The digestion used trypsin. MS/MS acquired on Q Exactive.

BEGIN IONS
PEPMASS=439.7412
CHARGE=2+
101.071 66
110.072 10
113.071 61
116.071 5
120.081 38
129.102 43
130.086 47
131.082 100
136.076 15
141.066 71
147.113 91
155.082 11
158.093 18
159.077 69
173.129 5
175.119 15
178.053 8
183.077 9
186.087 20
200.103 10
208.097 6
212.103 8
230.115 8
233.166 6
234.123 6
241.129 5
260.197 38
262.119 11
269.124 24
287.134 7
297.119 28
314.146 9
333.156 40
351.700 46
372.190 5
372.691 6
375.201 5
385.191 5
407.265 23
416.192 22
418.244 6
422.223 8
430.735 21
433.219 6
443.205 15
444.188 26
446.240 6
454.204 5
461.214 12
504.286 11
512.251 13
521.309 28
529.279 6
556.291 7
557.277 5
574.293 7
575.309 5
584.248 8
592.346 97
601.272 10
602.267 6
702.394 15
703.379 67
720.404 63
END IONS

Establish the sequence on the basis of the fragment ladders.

The precursor sits at m/z 439.7412 with charge 2+, so the neutral mass is 877.468 Da.

y ions: C-terminus first, starting mass water plus a proton (19.018):
y1 147.113: +128.095 = K
y2 260.197: +113.084 = L/I
y3 407.265: +147.068 = F
y4 521.309: +114.044 = N
y5 592.346: +71.037 = A
y6 720.404: +128.058 = Q
Mass difference, last y ion to MH+: 158.07 = a gap that may be A + S, or G + T (this step gives no order)

b series, read from the N-terminus, starting from a proton (1.007):
b2 159.077: +158.070 = a gap that may be A + S, or G + T (this step gives no order)
b3 287.134: +128.057 = Q

Sequence with mass gaps: (158.070 Da)QANFLK. Any L could be I.

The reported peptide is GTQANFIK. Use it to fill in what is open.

The gap of 158.070 is GT, calculated 158.069.
Total: 877.466 Da calculated, 877.468 Da from the precursor.

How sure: very high, 99%
Labelled peaks:
ion	m/z
imm(Q)	101.071
imm(F)	120.081
y1-H2O	129.102
y1-NH3	130.086
a2	131.082
b2-H2O	141.066
y1	147.113
int AN-CO	158.093
b2	159.077
int AN	186.087
int QA	200.103
int TQ-H2O	212.103
int TQ	230.115
int NF-CO	234.123
y2	260.197
int NF	262.119
b3-H2O	269.124
b3	287.134
int QAN	314.146
int ANF	333.156
int NFI	375.201
y3	407.265
precursor-H2O^2	430.735
int ANFI	446.240
b5-H2O	454.204
int QANF	461.214
y4-NH3	504.286
y4	521.309
y5	592.346
b6-H2O	601.272
y6-NH3	703.379
y6	720.404